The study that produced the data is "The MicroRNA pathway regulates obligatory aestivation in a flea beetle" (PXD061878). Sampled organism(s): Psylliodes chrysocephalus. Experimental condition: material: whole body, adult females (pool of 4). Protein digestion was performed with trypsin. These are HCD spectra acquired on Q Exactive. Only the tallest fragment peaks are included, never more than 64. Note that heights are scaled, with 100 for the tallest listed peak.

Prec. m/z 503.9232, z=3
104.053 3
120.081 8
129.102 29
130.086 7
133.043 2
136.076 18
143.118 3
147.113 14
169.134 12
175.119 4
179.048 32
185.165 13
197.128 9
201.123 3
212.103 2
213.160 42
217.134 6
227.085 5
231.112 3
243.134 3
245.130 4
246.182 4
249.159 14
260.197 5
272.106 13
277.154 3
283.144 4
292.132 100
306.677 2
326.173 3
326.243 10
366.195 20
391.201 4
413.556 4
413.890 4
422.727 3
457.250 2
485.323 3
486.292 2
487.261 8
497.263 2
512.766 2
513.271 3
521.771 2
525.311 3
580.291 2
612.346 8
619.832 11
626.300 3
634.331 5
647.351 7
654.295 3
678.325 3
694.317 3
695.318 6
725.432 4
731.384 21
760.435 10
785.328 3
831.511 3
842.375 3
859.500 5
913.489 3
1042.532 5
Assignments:
147.113	y1
260.197	y2
525.311	y4
612.346	y5
306.677	y5(2+)
725.432	y6
913.489	y8
457.250	y8(2+)
1042.532	y9
521.771	y9(2+)
619.832	y11(2+)
413.556	y11(3+)
272.106	b2
654.295	b6
785.328	b7
129.102	y1-H2O
130.086	y1-NH3
512.766	y9-H2O(2+)
626.300	a6
104.053	M immonium
413.890	y11(3+) 13C
Best match: C(+39.99)KPVEGMLSHQLK [moderate]
Neutral mass: 1508.748 Da